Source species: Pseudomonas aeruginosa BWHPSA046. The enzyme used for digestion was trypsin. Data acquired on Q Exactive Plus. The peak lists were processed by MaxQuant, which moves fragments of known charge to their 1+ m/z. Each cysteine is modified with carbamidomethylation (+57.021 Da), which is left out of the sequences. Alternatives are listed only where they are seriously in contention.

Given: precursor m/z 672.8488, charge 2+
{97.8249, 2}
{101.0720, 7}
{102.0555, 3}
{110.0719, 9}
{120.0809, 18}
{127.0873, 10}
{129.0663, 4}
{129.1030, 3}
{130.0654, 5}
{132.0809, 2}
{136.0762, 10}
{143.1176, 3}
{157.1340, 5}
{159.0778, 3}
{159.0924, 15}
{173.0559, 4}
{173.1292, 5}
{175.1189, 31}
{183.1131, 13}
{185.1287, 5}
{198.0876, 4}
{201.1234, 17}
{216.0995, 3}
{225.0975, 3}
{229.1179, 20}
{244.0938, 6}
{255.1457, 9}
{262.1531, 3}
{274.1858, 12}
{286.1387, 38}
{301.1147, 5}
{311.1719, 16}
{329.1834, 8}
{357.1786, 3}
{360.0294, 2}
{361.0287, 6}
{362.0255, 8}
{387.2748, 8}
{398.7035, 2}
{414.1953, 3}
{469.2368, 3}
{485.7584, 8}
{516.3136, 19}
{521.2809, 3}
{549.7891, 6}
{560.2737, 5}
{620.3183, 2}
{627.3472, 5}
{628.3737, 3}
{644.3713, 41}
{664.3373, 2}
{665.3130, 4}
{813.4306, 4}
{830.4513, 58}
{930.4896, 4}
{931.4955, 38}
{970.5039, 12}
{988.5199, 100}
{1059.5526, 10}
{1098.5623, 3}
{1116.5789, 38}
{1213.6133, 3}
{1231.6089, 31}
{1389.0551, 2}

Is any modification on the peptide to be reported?
None to report.

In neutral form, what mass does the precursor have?
1343.683 Da, obtained as 2 × (m/z − 1.00728).

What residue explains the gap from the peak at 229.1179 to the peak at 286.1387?
Peak-to-peak difference 57.0208; matches glycine (G), residue mass 57.0215.

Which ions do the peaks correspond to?
101.0720 is immonium Q, 102.0555 is immonium E, 129.0663 is internal-GA, 159.0778 is internal-GT, 159.0924 is immonium W, 173.0559 is internal-DG, 175.1189 is y1, 201.1234 is a2, 229.1179 is b2, 244.0938 is internal-DGA, 274.1858 is y2, 286.1387 is b3, 301.1147 is internal-DGAG, 329.1834 is a4, 357.1786 is b4, 387.2748 is y3, 414.1953 is b5, 485.7584 is y8-H2O^2, 516.3136 is y4, 521.2809 is y9-H2O^2, 549.7891 is y10-H2O^2, 627.3472 is y5-NH3, 644.3713 is y5, 664.3373 is prec-NH3^2, 813.4306 is y6-NH3, 830.4513 is y6, 931.4955 is y7, 970.5039 is y8-H2O, 988.5199 is y8, 1059.5526 is y9, 1098.5623 is y10-H2O, 1116.5789 is y10, 1213.6133 is y11-H2O, 1231.6089 is y11

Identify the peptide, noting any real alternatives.
LDGAGTWQEIVR
Confidence: firm, 99%

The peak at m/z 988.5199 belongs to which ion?
m/z 988.5199 is due to y8, that is, the last 8 residues (GTWQEIVR), charge 1+.

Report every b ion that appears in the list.
b2, b3, b4 and b5.